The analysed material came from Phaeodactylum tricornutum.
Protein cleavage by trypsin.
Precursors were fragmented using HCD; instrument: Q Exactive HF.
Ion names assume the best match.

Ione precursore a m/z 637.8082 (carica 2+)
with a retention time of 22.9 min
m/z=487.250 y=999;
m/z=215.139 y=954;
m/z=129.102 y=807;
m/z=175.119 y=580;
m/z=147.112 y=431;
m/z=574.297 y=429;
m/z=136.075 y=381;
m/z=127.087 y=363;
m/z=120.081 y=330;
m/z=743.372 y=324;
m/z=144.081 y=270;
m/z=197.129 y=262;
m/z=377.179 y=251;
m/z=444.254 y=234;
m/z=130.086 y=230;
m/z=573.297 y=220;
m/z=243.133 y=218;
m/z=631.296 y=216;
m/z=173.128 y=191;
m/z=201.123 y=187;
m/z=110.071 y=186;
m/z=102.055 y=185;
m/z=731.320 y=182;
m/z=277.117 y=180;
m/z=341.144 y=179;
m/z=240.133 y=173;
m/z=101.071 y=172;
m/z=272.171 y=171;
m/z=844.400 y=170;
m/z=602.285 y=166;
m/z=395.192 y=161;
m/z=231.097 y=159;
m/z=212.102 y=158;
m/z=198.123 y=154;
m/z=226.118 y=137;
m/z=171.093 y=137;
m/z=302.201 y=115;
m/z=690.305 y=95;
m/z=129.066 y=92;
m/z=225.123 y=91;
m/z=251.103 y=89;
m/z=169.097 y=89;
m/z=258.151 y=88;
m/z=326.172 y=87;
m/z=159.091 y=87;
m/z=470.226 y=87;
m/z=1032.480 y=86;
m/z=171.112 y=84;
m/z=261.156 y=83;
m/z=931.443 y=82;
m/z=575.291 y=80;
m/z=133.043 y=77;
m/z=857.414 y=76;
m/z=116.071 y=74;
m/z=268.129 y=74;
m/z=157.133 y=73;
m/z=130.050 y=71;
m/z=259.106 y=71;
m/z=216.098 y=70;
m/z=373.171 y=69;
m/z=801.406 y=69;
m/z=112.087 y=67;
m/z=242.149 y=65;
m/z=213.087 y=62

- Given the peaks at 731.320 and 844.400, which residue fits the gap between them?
  Here the gap is 113.080, a match for leucine or isoleucine (L/I) with its residue mass of 113.084.

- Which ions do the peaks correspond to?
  {"102.055": "a1+", "129.102": "y1-H2O+", "130.086": "y1-NH3+", "147.112": "y1+", "215.139": "a2+", "225.123": "b2-H2O+", "243.133": "b2+", "326.172": "b3-H2O+", "341.144": "int PNE", "373.171": "y3-NH3+", "470.226": "y4-NH3+", "487.250": "y4+", "602.285": "y5+", "731.320": "y6+", "844.400": "y7+", "931.443": "y8+", "1032.480": "y9+"}

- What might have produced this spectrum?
  ELTSIEDPNEK
Certainty: 99%

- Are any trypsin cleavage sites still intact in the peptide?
  No missed sites.